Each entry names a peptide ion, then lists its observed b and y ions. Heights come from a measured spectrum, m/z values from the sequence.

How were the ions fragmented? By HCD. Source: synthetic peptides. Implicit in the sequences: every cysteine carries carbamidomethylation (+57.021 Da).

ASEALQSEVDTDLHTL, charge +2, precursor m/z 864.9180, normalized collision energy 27
159.076 12 b2
233.150 2 y2
288.119 39 b3
359.156 65 b4
370.208 25 y3
472.240 33 b5
483.293 14 y4
565.272 1 y10^2+
598.320 10 y5
600.299 13 b6
629.302 3 y11^2+
685.844 3 y12^2+
687.331 7 b7
699.367 16 y6
721.362 2 y13^2+
785.883 1 y14^2+
799.371 2 b15^2+
814.394 36 y7
816.373 4 b8
829.399 2 y15^2+
913.463 34 y8
915.442 4 b9
1042.505 29 y9
1129.537 100 y10
1246.543 1 b12
1257.596 48 y11
1359.627 1 b13
1370.680 29 y12
1441.717 11 y13
1570.760 1 y14

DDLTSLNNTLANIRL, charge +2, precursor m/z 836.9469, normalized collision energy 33
132.102 15 y1
231.061 52 b2
288.203 52 y2
344.145 37 b3
401.287 18 y3
445.193 33 b4
515.330 38 y4
532.225 12 b5
586.367 71 y5
645.309 8 b6
699.451 39 y6
800.499 37 y7
914.542 46 y8
1028.585 100 y9
1141.669 40 y10
1228.701 66 y11
1329.749 29 y12

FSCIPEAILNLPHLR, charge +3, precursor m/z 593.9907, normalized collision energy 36
175.119 21 y1
235.108 17 b2
288.203 12 y2
395.138 27 b3
425.262 11 y3
522.315 100 y4
635.399 25 y5
749.442 66 y6
862.526 87 y7
975.610 28 y8
1046.647 36 y9
1175.690 19 y10
1272.742 33 y11

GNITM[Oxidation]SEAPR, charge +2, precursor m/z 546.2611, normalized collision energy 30
172.072 58 b2
175.119 4 y1
272.172 24 y2
285.156 14 b3
343.209 22 y3
353.663 5 y6^2+
386.203 11 b4
404.187 21 y7^2+
460.729 10 y8^2+
472.251 11 y4
533.239 3 b5
559.283 54 y5
706.319 54 y6
807.367 100 y7
820.351 1 b8
920.451 12 y8

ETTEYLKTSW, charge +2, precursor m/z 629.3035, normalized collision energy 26
205.097 75 y1
231.098 63 b2
292.129 36 y2
317.682 1 y5^2+
332.145 7 b3
393.177 13 y3
399.213 2 y6^2+
461.188 13 b4
463.735 2 y7^2+
483.743 1 b8^2+
514.258 22 y8^2+
521.272 87 y4
527.259 1 b9^2+
564.782 5 y9^2+
624.251 8 b5
634.356 89 y5
737.335 6 b6
797.419 100 y6
865.430 2 b7
926.462 32 y7
966.478 8 b8
1027.510 44 y8
1053.510 14 b9
1128.557 3 y9